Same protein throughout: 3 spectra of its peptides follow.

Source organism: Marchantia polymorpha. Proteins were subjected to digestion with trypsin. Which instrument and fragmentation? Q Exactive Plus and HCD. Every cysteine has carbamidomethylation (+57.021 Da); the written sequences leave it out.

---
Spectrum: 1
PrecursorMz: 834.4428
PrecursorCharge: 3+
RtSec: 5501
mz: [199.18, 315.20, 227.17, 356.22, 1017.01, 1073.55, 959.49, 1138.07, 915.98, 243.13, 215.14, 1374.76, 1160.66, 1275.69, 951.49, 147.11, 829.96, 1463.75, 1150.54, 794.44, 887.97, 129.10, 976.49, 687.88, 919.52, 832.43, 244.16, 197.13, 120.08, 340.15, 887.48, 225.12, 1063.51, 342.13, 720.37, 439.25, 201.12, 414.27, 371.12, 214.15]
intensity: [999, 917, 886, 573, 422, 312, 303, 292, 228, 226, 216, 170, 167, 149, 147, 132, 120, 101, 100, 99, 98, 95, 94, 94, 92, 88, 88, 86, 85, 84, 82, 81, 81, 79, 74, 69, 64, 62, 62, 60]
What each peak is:
ion	m/z
y1	147.11
y3	315.20
y4	414.27
y8	919.52
y11	1160.66
y12	1275.69
y13	1374.76
y13 2+	687.88
y15 2+	794.44
y16 2+	829.96
y17 2+	887.48
y18 2+	915.98
y19 2+	959.49
y20 2+	1017.01
y21 2+	1073.55
y22 2+	1138.07
b2	227.17
b3	356.22
y1-H2O	129.10
y2-NH3	201.12
a2	199.18
int VP	197.13
int LE-CO	215.14
int LE-H2O	225.12
int LE	243.13
imm(F)	120.08
Sequence: LLELDSGDANVVDGAIKEFTVPAK
Estimated confidence: 99%

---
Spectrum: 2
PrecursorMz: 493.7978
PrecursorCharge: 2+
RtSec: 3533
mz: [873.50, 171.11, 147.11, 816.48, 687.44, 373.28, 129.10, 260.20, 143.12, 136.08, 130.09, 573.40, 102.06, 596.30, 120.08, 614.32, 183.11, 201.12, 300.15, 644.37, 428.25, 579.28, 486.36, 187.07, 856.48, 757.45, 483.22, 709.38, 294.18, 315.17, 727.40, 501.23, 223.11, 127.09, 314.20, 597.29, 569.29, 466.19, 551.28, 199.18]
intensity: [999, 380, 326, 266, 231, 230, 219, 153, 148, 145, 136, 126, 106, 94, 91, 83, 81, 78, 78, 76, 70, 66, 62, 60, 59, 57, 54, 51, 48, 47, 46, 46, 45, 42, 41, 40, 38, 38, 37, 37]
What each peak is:
ion	m/z
y1	147.11
y2	260.20
y3	373.28
y4	486.36
y5	573.40
y6	687.44
y7	816.48
y8	873.50
b2	171.11
b3	300.15
b5	501.23
b6	614.32
b7	727.40
y1-H2O	129.10
y1-NH3	130.09
y8-NH3	856.48
y8-H2O 2+	428.25
b5-H2O	483.22
b6-H2O	596.30
b6-NH3	597.29
b7-H2O	709.38
a2	143.12
int SI-H2O	183.11
int GE	187.07
int SI	201.12
int SIL	314.20
int NSI	315.17
imm(E)	102.06
Sequence: LGENSILIK
Estimated confidence: 99%

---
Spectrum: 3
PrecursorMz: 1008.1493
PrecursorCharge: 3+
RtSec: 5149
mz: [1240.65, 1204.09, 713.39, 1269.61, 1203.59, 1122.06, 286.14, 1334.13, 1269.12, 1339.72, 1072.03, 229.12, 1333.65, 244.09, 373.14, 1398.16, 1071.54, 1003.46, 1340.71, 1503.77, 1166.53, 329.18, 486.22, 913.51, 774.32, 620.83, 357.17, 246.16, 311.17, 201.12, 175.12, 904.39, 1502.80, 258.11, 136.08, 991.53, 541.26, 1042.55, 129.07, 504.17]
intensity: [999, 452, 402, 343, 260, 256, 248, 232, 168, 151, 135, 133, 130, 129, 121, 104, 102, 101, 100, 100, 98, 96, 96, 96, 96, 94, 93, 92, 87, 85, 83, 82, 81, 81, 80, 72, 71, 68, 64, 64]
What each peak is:
ion	m/z
y1	175.12
y2	246.16
y6	713.39
y8	913.51
y9	1042.55
y11	1240.65
y11 2+	620.83
y12	1339.72
y13	1502.80
y18 2+	991.53
y19 2+	1071.54
y20 2+	1122.06
y21 2+	1203.59
y22 2+	1269.12
y23 2+	1333.65
b2	229.12
b3	286.14
b4	357.17
b5	486.22
a2	201.12
a4	329.18
int GA	129.07
int DGA	244.09
int GAE	258.11
int DGAE	373.14
imm(Y)	136.08
y21 2+ isotope	1204.09
Sequence: LDGAEMYTCGLATHYVPTESLPQLEAR
Estimated confidence: 99%

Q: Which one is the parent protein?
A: 3-hydroxyisobutyryl-CoA hydrolase (AXG93_1615s1330, A0A176VUK5).

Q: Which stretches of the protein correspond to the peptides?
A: LDGAEMYTCGLATHYVPTESLPQLEAR (181-207), LLELDSGDANVVDGAIKEFTVPAK (208-231), LGENSILIK (232-240).

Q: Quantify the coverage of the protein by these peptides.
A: Of 396 residues, they cover 60 (15%).